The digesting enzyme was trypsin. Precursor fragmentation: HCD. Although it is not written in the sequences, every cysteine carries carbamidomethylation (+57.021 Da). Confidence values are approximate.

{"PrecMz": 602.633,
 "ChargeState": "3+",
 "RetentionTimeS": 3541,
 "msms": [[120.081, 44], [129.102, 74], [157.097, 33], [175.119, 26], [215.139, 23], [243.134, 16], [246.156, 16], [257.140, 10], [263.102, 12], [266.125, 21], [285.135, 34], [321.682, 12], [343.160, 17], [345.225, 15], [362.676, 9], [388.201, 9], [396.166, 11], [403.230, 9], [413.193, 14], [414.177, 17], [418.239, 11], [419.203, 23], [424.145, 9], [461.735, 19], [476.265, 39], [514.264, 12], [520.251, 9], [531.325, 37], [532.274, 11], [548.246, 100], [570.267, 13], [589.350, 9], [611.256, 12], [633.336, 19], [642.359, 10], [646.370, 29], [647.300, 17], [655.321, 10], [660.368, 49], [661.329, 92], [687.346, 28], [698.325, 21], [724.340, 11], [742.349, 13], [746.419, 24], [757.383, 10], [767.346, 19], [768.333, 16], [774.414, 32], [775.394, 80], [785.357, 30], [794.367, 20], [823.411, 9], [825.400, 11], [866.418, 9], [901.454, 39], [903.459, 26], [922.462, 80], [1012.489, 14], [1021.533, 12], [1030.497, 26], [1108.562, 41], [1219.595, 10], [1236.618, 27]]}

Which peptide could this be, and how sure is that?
{"[Carbamyl]-LEFHQSVFDELRDK": "99%"}

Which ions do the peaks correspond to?
120.081 (Imm-F) | 129.102 (a1) | 157.097 (b1) | 215.139 (int EL-CO) | 243.134 (int EL) | 257.140 (int FH-CO) | 263.102 (int FD) | 266.125 (int HQ) | 285.135 (int FH) | 321.682 (y5-H2O^2) | 388.201 (y6^2) | 396.166 (int EFH-H2O) | 413.193 (int FHQ) | 414.177 (int EFH) | 418.239 (y3) | 461.735 (y7^2) | 514.264 (int DELR) | 531.325 (y4) | 570.267 (b4) | 642.359 (y5-H2O) | 660.368 (y5) | 687.346 (y11^2) | 698.325 (b5) | 757.383 (y6-H2O) | 767.346 (b6-H2O) | 768.333 (b6-NH3) | 775.394 (y6) | 785.357 (b6) | 825.400 (y13^2) | 866.418 (b7-H2O) | 922.462 (y7) | 1021.533 (y8) | 1108.562 (y9) | 1219.595 (y10-NH3) | 1236.618 (y10)

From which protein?
Negative elongation factor B (NELFB, Q8WX92), residues 59 to 72.

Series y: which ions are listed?
y3, y4, y5, y6, y7, y8, y9, y10, y11 and y13.

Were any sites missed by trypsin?
Missed cleavage count: 1; located after R12.